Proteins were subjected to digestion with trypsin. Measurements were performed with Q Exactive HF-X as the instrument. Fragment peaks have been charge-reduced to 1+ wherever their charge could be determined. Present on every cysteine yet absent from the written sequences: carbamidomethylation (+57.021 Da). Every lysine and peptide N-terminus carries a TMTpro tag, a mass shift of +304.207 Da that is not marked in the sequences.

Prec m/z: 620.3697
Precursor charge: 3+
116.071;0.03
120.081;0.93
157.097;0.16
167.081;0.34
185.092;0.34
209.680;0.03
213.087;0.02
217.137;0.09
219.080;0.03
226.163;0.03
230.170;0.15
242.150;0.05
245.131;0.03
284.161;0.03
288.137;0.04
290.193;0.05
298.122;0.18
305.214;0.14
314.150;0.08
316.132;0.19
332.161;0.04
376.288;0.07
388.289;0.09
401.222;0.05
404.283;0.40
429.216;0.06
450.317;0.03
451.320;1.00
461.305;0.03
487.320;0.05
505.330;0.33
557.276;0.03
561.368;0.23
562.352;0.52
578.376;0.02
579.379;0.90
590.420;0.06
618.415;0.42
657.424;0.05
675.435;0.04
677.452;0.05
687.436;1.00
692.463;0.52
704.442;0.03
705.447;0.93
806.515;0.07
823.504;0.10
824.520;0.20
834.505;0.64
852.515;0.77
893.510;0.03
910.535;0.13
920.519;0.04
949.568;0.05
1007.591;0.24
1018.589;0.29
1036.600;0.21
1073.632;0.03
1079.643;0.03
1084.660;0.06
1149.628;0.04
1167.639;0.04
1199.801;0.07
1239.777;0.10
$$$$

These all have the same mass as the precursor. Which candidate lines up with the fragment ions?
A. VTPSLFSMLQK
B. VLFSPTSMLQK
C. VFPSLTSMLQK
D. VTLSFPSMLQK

Best fit: D

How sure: high, 99%
Peaks accounted for:
120.081  imm(F)
157.097  int. PS-CO
167.081  int. PS-H2O
185.092  int. PS
217.137  int. ML-CO
219.080  int. SM
226.163  y1++
242.150  int. LQ
245.131  int. ML
290.193  y2++
298.122  int. PSM-H2O
305.214  cleaved tag
314.150  int. SFP-H2O
316.132  int. PSM
332.161  int. SFP
376.288  a1
404.283  b1
429.216  int. PSML
451.320  y1
487.320  b2-H2O
505.330  b2
557.276  int. PSMLQ
561.368  y2-H2O
562.352  y2-NH3
579.379  y2
590.420  a3
618.415  b3
675.435  y3-NH3
677.452  a4
687.436  b4-H2O
692.463  y3
705.447  b4
823.504  y4
824.520  a5
834.505  b5-H2O
852.515  b5
893.510  y5-NH3
910.535  y5
949.568  b6
1007.591  y6
1018.589  b7-H2O
1036.600  b7
1149.628  b8-H2O
1167.639  b8